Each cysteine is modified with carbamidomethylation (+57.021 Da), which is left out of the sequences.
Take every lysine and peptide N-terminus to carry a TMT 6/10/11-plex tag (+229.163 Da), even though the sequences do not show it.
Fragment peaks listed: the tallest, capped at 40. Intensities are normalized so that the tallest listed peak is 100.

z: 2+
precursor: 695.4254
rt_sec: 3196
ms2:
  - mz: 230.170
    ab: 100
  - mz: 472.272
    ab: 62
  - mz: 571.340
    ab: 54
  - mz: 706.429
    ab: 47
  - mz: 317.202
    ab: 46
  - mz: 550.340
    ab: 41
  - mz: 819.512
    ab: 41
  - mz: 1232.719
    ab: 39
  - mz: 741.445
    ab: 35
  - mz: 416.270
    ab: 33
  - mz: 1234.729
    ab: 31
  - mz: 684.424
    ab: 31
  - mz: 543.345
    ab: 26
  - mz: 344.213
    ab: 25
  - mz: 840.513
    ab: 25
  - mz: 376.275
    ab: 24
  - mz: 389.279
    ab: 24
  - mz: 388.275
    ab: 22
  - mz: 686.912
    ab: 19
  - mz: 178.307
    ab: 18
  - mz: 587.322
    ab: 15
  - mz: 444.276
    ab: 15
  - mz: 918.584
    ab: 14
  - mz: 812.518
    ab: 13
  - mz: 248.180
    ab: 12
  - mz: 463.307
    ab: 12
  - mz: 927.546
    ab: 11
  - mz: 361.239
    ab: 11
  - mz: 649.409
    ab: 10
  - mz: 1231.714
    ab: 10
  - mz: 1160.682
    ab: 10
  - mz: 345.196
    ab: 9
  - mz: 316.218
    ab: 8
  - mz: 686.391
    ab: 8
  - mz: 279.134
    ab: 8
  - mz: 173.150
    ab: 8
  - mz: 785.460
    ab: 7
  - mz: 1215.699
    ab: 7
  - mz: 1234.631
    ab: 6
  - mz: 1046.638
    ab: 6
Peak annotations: y1+ = 376.275, y2+ = 463.307, y3+ = 550.340, y4+ = 649.409, y5+ = 706.429, y6+ = 819.512, y7+ = 918.584, y8+ = 1046.638, b1+ = 344.213, b2+ = 472.272, b3+ = 571.340, b4+ = 684.424, b5+ = 741.445, b6+ = 840.513, b7+ = 927.546, a1+ = 316.218, a2+ = 444.276, a3+ = 543.345, a6+ = 812.518, precursor-NH3++ = 686.912, tag ion = 230.170
Peptide: NQVLGVSSK - almost certain
Share of listed intensity explained: 66%; Bonds covered: 8 of 8; Protein's organism: Mus musculus; Neutral mass: 1388.836 Da

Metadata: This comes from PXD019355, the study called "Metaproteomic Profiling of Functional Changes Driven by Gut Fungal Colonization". The origin of the sample is Mus musculus. Gnotobiotic mice were colonized with a bacterial consortium, a fungal consortium, both, or kept germ-free to study how gut fungi change the host proteome. Jejunal tissue was analysed with TMT 6-plex labelling, with several samples mixed in each run. Sample conditions: material: jejunal tissue. The protein sample was treated with trypsin for digestion. Acquisition details: instrument Orbitrap Fusion Lumos, fragmentation HCD.